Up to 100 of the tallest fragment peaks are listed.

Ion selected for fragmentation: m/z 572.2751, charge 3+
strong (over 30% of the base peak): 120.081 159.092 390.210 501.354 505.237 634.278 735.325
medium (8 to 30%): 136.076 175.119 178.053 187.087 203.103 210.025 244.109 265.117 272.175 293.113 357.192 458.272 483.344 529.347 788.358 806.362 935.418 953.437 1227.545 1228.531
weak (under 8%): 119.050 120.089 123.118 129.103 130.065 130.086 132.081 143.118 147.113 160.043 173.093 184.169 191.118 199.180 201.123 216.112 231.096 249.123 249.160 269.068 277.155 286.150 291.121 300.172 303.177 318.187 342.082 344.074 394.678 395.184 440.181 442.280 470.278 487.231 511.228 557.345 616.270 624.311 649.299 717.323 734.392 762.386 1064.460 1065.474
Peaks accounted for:
mz,ion
175.119,y1 +R
303.177,y2 +Q
390.210,y3 +S
505.237,y4 +D
634.278,y5 +E
735.325,y6 +T
806.362,y7 +A
953.437,y8 +F
357.192,b3 +LGW
470.278,b4 +I
762.386,b6 +YE
286.150,y2-NH3
487.231,y4-H2O
616.270,y5-H2O
717.323,y6-H2O
788.358,y7-H2O
394.678,y7-H2O++
935.418,y8-H2O
1064.460,y9-H2O
143.118,a2
442.280,a4
173.093,AT internal
203.103,TE-CO internal
216.112,GW-CO internal
231.096,TE internal
244.109,GW internal
249.160,IY-CO internal
265.117,YE-CO internal
272.175,WI-CO internal
277.155,IY internal
293.113,YE internal
300.172,WI internal
440.181,YEF internal
120.081,immonium F
136.076,immonium Y
159.092,immonium W
Candidate peptides:
#1 LGWIYEFATEDSQR - almost certain
Elemental formula: C78H111N19O25 | Precursor mass error: +2.1 ppm | Explained intensity: 68% | Cleavages seen: 10 of 13 | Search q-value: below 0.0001 | From protein: Protein yippee-like 5 (YPEL5, P62699) | Taxon: Homo sapiens | Stretches of unproven order: L1-W3, Y5-E6

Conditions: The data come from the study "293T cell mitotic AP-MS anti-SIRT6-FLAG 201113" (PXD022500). Source species: Homo sapiens. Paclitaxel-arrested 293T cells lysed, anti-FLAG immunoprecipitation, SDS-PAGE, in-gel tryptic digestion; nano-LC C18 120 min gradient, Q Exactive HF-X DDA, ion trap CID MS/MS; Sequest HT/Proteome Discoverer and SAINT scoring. Conditions of this sample: strain: HEK293T; material: cells; treatment: paclitaxel (mitotic arrest); time: mitosis; medium: DMEM with 10% fetal bovine serum; extract: anti-FLAG immunoprecipitation, in-gel digest. Digestion protease: trypsin. Dissociation method: HCD.